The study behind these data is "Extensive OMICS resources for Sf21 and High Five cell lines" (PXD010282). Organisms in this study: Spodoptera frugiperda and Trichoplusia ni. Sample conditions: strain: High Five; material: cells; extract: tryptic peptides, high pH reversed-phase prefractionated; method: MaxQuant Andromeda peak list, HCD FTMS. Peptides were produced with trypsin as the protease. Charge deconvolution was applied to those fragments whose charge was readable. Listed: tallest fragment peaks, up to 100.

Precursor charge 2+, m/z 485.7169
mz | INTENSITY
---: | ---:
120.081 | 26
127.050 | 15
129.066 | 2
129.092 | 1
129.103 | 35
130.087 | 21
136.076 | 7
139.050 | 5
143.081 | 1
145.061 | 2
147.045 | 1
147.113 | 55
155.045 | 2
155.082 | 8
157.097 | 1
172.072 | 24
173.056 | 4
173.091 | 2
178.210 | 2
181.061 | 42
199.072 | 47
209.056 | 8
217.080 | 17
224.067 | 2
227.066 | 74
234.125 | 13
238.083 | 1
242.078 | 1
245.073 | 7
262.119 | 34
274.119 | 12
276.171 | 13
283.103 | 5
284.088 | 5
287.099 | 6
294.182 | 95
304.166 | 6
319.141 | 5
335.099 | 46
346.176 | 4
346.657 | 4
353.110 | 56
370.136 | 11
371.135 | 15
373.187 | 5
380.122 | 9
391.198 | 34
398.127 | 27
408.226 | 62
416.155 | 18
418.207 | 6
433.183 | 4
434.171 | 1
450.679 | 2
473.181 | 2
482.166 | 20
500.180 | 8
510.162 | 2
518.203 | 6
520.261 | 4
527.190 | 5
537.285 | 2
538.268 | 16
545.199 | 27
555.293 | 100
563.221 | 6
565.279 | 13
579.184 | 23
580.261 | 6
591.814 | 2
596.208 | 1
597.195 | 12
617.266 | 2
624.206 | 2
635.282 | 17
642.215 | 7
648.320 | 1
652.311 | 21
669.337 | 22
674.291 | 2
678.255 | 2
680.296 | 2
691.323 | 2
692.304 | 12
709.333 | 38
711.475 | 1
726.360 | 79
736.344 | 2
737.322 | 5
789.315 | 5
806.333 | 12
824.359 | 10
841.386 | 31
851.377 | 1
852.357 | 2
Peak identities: 120.081 is F immonium; 129.103 is y1-H2O; 130.087 is y1-NH3; 145.061 is int. DG-CO; 147.113 is y1; 172.072 is int. GN; 173.056 is int. DG; 217.080 is a2; 227.066 is b2-H2O; 234.125 is int. NF-CO; 262.119 is int. NF; 276.171 is y2-H2O; 284.088 is b3-H2O; 287.099 is int. DGN; 294.182 is y2; 319.141 is int. GNF; 391.198 is y3-NH3; 408.226 is y3; 433.183 is int. GNFN; 434.171 is int. DGNF; 537.285 is y4-H2O; 538.268 is y4-NH3; 545.199 is b5-H2O; 555.293 is y4; 652.311 is y5-NH3; 669.337 is y5; 709.333 is y6-NH3; 726.360 is y6; 824.359 is y7-NH3; 841.386 is y7
Sequence: EDGNFNFK (99%)
Error: +0.0 ppm
Explained intensity: 61%
Cleavages seen: 7 of 7
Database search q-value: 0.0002
Precursor neutral mass: 969.419 Da